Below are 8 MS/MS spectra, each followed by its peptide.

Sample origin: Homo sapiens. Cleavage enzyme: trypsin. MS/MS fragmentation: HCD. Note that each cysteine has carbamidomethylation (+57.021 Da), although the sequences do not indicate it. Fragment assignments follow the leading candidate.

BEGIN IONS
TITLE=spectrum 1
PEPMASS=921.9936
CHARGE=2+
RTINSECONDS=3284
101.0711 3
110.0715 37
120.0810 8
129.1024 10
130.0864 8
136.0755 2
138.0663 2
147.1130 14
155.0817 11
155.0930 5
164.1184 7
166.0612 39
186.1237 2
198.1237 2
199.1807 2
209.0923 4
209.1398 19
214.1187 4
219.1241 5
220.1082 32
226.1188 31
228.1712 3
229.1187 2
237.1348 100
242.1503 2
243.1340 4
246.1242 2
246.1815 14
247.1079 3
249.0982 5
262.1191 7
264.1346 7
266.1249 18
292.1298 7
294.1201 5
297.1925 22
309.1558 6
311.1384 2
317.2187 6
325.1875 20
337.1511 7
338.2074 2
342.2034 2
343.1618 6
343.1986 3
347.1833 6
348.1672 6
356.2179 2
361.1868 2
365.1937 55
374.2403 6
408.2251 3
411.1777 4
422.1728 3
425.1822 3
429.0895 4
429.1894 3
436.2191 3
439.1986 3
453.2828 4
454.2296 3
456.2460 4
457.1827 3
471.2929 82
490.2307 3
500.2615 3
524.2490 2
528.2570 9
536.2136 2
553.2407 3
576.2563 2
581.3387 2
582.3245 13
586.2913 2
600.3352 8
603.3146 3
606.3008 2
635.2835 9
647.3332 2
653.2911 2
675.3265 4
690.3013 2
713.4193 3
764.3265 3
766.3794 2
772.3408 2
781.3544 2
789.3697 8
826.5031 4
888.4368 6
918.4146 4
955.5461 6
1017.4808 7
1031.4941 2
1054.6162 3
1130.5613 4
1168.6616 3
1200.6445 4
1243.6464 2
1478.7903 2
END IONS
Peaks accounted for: 101.0711 (imm. Q) | 110.0715 (imm. H) | 120.0810 (imm. F) | 129.1024 (y1-18) | 130.0864 (y1-17) | 136.0755 (imm. Y) | 147.1130 (y1) | 155.0817 (int(PG)) | 186.1237 (int(NV-28)) | 209.1398 (a2) | 214.1187 (int(NV)) | 219.1241 (b2-18) | 226.1188 (int(PGA)) | 228.1712 (y2-18) | 229.1187 (int(VE)) | 237.1348 (b2) | 243.1340 (int(EL)) | 246.1815 (y2) | 262.1191 (int(FN)) | 264.1346 (int(QY-28)) | 266.1249 (int(HQ)) | 292.1298 (int(QY)) | 311.1384 (int(YF)) | 317.2187 (y3) | 325.1875 (int(PGAV)) | 338.2074 (int(ELI-18)) | 342.2034 (int(VEL)) | 343.1618 (int(NVE)) | 347.1833 (b3-18) | 348.1672 (b3-17) | 356.2179 (int(ELI)) | 361.1868 (int(FNV)) | 365.1937 (b3) | 374.2403 (y4) | 425.1822 (int(YFN)) | 429.1894 (int(HQY)) | 439.1986 (int(QYF)) | 456.2460 (int(NVEL)) | 471.2929 (y5) | 490.2307 (int(FNVE)) | 500.2615 (a4) | 524.2490 (int(YFNV)) | 528.2570 (b4) | 553.2407 (int(QYFN)) | 576.2563 (int(HQYF)) | 600.3352 (y6) | 647.3332 (a5) | 675.3265 (b5) | 713.4193 (y7) | 772.3408 (b6-17) | 789.3697 (b6) | 826.5031 (y8) | 888.4368 (b7) | 955.5461 (y9) | 1017.4808 (b8) | 1054.6162 (y10) | 1130.5613 (b9) | 1168.6616 (y11) | 1243.6464 (b10) | 1478.7903 (y13)
Best hit: VHQYFNVELIQ(deam)PGAVK
ID confidence: 99%

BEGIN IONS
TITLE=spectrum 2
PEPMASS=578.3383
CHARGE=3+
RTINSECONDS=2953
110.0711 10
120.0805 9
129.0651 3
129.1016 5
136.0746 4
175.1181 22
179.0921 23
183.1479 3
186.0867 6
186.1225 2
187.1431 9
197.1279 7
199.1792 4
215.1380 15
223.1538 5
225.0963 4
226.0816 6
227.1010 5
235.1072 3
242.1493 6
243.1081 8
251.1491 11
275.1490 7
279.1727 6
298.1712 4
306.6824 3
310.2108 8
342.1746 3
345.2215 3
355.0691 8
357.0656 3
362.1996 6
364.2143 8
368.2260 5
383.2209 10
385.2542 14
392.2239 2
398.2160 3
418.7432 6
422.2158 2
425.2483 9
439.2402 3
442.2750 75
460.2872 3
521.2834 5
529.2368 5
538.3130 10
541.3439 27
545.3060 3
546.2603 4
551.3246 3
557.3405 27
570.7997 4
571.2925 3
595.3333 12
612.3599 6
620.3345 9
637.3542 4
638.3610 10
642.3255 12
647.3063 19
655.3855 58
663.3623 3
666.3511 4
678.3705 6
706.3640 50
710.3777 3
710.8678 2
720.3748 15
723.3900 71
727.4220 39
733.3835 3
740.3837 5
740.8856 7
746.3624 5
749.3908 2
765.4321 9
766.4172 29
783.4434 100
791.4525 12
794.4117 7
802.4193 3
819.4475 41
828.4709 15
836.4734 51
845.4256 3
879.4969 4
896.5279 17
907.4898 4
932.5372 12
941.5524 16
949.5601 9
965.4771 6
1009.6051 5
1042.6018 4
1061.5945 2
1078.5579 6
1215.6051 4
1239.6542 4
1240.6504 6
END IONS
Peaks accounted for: 110.0711 (imm. H) | 120.0805 (imm. F) | 175.1181 (y1) | 186.0867 (int(GQ)) | 242.1493 (int(QL)) | 243.1081 (int(QN)) | 275.1490 (b2-18) | 342.1746 (int(QNV)) | 368.2260 (y3-17) | 385.2542 (y3) | 392.2239 (y7^2) | 422.2158 (b3-18) | 425.2483 (y4-17) | 442.2750 (y4) | 521.2834 (b4-18) | 541.3439 (y5) | 637.3542 (b11-18^2) | 638.3610 (y6-17) | 655.3855 (y6) | 666.3511 (b12-17^2) | 706.3640 (b6-18) | 723.3900 (b13^2) | 766.4172 (y7-17) | 783.4434 (y7) | 819.4475 (b7-18) | 879.4969 (y8-17) | 896.5279 (y8) | 932.5372 (b8-18) | 1009.6051 (y9)
Best hit: (ac)-HLFVGQLIQNVGPIR
ID confidence: 90%

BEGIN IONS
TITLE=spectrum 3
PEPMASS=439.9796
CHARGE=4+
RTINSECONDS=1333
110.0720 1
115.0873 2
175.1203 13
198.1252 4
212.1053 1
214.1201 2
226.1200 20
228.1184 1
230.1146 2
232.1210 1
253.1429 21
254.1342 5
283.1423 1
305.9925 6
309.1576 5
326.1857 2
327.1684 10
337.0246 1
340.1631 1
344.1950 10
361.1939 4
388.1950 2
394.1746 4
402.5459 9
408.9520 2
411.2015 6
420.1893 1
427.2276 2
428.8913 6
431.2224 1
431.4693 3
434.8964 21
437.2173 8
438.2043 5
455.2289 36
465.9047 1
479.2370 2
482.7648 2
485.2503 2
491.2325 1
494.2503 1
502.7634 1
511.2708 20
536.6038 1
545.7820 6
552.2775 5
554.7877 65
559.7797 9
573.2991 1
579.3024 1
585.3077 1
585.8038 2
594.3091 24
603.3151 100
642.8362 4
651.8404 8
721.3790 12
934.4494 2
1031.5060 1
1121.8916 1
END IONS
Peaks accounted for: 110.0720 (imm. H) | 175.1203 (y1) | 198.1252 (a2) | 212.1053 (int(QT-18)) | 226.1200 (b2) | 230.1146 (int(QT)) | 309.1576 (b3-18) | 327.1684 (b3) | 361.1939 (y6^2) | 388.1950 (int(SGSR)) | 402.5459 (y11^3) | 434.8964 (y12^3) | 437.2173 (b4-18) | 438.2043 (b4-17) | 455.2289 (b4) | 482.7648 (y8^2) | 485.2503 (int(PSGSR)) | 502.7634 (y9-17^2) | 511.2708 (y9^2) | 545.7820 (y10-18^2) | 552.2775 (b5) | 554.7877 (y10^2) | 594.3091 (y11-18^2) | 603.3151 (y11^2) | 642.8362 (y12-18^2) | 651.8404 (y12^2) | 721.3790 (y6)
Best hit: PQTQPPSGSRPPSQHR
ID confidence: 99%

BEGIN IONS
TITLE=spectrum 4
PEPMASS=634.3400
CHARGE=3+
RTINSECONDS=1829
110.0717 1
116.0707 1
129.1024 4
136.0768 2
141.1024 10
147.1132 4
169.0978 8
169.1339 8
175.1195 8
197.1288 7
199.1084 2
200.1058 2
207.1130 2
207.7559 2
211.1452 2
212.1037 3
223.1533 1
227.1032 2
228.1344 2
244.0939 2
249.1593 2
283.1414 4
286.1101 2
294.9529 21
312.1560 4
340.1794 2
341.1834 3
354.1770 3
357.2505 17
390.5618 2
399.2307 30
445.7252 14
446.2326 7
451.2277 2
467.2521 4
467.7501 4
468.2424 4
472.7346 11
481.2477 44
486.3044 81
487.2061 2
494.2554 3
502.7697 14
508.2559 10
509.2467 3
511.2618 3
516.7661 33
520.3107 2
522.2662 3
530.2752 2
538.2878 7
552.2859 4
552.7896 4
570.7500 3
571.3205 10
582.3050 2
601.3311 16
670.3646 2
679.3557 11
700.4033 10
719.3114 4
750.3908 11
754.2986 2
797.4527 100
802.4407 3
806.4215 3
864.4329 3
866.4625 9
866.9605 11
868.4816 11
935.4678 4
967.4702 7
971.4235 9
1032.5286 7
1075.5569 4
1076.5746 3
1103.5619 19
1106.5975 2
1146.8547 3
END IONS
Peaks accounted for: 141.1024 (a2) | 169.0978 (b2) | 169.1339 (int(PV-28)) | 175.1195 (y1) | 197.1288 (int(PV)) | 199.1084 (int(PT)) | 212.1037 (int(PN)) | 227.1032 (int(PE)) | 283.1414 (b5-17^2) | 312.1560 (int(PVD)) | 340.1794 (b6^2) | 354.1770 (int(APNA)) | 399.2307 (y7^2) | 451.2277 (int(PAPNA)) | 472.7346 (b9-17^2) | 481.2477 (b9^2) | 486.3044 (y4) | 508.2559 (b10-17^2) | 511.2618 (int(PEQR)) | 516.7661 (b10^2) | 522.2662 (int(PAPNAA)) | 552.2859 (b11^2) | 552.7896 (b11^2+i) | 582.3050 (b5) | 601.3311 (y5) | 679.3557 (b6) | 700.4033 (y6) | 750.3908 (b7) | 797.4527 (y7) | 866.4625 (y16^2) | 866.9605 (y16^2+i) | 1032.5286 (b10) | 1103.5619 (b11)
Best hit: APEQRPAPNAAPVDPTLR selected as M+1
ID confidence: 90%

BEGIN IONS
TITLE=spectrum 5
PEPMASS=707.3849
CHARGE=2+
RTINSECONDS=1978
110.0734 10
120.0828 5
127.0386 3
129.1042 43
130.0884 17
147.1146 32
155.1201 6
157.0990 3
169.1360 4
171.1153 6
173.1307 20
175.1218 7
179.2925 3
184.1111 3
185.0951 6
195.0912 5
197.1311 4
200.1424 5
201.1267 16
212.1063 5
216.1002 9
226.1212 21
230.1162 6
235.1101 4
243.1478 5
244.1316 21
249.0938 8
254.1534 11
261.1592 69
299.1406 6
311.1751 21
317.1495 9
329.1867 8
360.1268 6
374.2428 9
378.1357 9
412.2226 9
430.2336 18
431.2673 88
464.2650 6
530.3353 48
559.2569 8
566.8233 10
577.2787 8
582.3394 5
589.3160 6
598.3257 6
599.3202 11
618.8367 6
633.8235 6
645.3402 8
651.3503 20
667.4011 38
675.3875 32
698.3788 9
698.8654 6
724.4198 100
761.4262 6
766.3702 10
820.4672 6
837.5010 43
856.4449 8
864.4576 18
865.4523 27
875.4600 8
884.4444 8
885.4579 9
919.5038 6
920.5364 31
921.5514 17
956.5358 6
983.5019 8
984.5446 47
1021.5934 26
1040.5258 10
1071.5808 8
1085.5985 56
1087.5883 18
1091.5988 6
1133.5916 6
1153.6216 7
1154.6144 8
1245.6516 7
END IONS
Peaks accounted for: 110.0734 (imm. H) | 129.1042 (y1-18) | 130.0884 (y1-17) | 147.1146 (y1) | 157.0990 (int(VG)) | 171.1153 (int(LG)) | 173.1307 (a2) | 195.0912 (int(GH)) | 201.1267 (b2) | 212.1063 (int(QT-18)) | 216.1002 (int(SQ)) | 230.1162 (int(QT)) | 243.1478 (y2-18) | 244.1316 (y2-17) | 249.0938 (int(TM(ox))) | 261.1592 (y2) | 299.1406 (int(SQT-18)) | 311.1751 (b3-18) | 317.1495 (int(SQT)) | 329.1867 (b3) | 374.2428 (y3) | 412.2226 (b4-18) | 430.2336 (b4) | 431.2673 (y4) | 530.3353 (y5) | 559.2569 (b5-18) | 577.2787 (b5) | 598.3257 (y11-18^2) | 667.4011 (y6) | 675.3875 (p-64^2) | 698.3788 (p-18^2) | 698.8654 (p-17^2) | 724.4198 (y7) | 820.4672 (y8-17) | 837.5010 (y8) | 856.4449 (a8) | 884.4444 (b8) | 983.5019 (b9) | 984.5446 (y9) | 1021.5934 (y10-64) | 1040.5258 (b10) | 1085.5985 (y10) | 1153.6216 (b11)
Best hit: LSQTM(ox)LGHVGLNK
ID confidence: 99%

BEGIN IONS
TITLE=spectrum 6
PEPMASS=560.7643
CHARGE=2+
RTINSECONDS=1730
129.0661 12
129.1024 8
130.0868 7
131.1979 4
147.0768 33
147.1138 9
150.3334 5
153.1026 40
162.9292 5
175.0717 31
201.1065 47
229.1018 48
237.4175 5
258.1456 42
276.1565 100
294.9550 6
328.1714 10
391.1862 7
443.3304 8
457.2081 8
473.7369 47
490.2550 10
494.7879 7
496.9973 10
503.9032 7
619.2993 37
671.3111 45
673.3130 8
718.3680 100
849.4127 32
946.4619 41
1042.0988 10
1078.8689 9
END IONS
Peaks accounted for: 129.1024 (y1-18) | 130.0868 (y1-17) | 147.0768 (a2) | 147.1138 (y1) | 175.0717 (b2) | 201.1065 (int(PM-28)) | 229.1018 (int(PM)) | 258.1456 (y2-18) | 276.1565 (y2) | 328.1714 (int(PMV)) | 391.1862 (y3) | 473.7369 (y8^2) | 490.2550 (y4) | 619.2993 (y5) | 671.3111 (int(PMVQ(deam)VD)) | 718.3680 (y6) | 849.4127 (y7) | 946.4619 (y8)
Best hit: SSPMVQ(deam)VDEK
ID confidence: 99%

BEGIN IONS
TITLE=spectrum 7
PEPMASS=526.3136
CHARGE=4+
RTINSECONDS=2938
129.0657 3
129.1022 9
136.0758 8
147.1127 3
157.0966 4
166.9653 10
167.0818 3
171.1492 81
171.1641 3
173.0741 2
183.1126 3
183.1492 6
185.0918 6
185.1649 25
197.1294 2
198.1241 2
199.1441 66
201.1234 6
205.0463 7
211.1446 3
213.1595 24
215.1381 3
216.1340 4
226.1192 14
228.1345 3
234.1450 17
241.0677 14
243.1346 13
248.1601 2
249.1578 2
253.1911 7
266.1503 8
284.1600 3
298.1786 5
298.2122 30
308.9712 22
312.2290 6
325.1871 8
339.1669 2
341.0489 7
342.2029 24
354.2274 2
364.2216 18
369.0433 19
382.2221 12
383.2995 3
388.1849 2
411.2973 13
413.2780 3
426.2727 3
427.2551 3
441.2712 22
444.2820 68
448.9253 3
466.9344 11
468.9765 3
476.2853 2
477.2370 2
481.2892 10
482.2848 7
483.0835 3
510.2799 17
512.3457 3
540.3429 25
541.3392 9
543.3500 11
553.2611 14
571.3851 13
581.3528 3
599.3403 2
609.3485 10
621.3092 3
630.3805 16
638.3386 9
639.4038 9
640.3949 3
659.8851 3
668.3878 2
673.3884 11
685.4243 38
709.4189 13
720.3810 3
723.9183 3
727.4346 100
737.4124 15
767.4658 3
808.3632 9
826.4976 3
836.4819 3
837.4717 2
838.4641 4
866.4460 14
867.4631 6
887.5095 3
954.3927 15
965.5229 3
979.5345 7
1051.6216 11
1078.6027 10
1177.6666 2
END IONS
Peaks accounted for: 129.1022 (y1-18) | 147.1127 (y1) | 157.0966 (int(PS-28)) | 167.0818 (int(PS-18)) | 171.1492 (a2) | 183.1126 (int(IS-18)) | 183.1492 (int(PI-28)) | 185.0918 (int(PS)) | 185.1649 (int(VL-28)) | 197.1294 (int(VP)) | 198.1241 (int(PQ-28)) | 199.1441 (b2) | 201.1234 (int(IS)) | 211.1446 (int(PI)) | 213.1595 (int(VL)) | 215.1381 (int(LE-28)) | 216.1340 (y2-18) | 226.1192 (int(PQ)) | 228.1345 (int(VQ)) | 234.1450 (y2) | 243.1346 (int(LE)) | 266.1503 (int(VPS-18)) | 284.1600 (int(VPS)) | 298.1786 (int(PIS)) | 298.2122 (b3) | 312.2290 (int(VVL)) | 325.1871 (int(PQV)) | 342.2029 (int(VLE)) | 364.2216 (y7^2) | 382.2221 (int(QRP)) | 383.2995 (a4) | 411.2973 (b4) | 426.2727 (y4-18) | 427.2551 (y4-17) | 441.2712 (int(VVLE)) | 444.2820 (y4) | 481.2892 (int(RPQV)) | 510.2799 (int(QQRP)) | 512.3457 (a5) | 540.3429 (b5) | 543.3500 (y5) | 630.3805 (y6) | 639.4038 (b6) | 668.3878 (y12^2) | 709.4189 (y7-18) | 727.4346 (y7) | 767.4658 (b7) | 826.4976 (y8) | 837.4717 (y15-18^2) | 1051.6216 (b9)
Best hit: VVVLEVQQRPQVPSVPISK
ID confidence: 99%

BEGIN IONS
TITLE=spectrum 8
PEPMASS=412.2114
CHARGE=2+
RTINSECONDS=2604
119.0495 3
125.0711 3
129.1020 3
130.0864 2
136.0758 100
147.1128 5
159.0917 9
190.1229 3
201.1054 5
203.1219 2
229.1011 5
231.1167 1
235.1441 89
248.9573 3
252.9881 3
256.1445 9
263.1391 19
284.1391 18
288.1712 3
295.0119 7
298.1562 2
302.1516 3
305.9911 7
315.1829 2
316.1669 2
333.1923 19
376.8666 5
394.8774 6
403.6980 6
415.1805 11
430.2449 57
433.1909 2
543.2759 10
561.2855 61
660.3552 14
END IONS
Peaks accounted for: 129.1020 (y1-18) | 130.0864 (y1-17) | 136.0758 (imm. Y) | 147.1128 (y1) | 159.0917 (imm. W) | 201.1054 (int(MP-28)) | 203.1219 (int(VM-28)) | 229.1011 (int(MP)) | 231.1167 (int(VM)) | 235.1441 (a2) | 256.1445 (int(PW-28)) | 263.1391 (b2) | 284.1391 (int(PW)) | 315.1829 (y2-18) | 316.1669 (y2-17) | 333.1923 (y2) | 403.6980 (p-17^2) | 415.1805 (int(MPW)) | 430.2449 (y3) | 543.2759 (y4-18) | 561.2855 (y4) | 660.3552 (y5)
Best hit: YVMPWK
ID confidence: 99%